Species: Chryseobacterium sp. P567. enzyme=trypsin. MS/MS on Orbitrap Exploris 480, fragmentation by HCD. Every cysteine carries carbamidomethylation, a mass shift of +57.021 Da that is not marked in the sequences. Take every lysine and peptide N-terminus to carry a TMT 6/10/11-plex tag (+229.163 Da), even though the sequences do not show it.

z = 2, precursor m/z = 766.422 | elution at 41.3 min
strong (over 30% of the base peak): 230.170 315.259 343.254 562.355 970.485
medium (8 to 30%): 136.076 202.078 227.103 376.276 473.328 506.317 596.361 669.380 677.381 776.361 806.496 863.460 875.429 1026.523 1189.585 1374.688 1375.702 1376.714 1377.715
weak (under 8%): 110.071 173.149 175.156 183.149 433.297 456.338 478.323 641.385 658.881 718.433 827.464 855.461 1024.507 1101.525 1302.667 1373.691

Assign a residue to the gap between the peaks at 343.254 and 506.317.
The spacing of 163.063 matches tyrosine (Y), whose residue mass is 163.063.

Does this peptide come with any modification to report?
No modifications to list.

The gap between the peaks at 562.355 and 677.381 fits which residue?
They sit 115.026 apart, and that matches aspartate (D) (residue mass 115.027).

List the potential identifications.
IYYWDWK, firm

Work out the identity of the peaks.
  136.076 immonium Y
  230.170 tag ion
  315.259 a1
  343.254 b1
  376.276 y1
  478.323 a2
  506.317 b2
  562.355 y2
  641.385 a3
  669.380 b3
  677.381 y3
  827.464 a4
  855.461 b4
  863.460 y4
  970.485 b5
  1026.523 y5
  1189.585 y6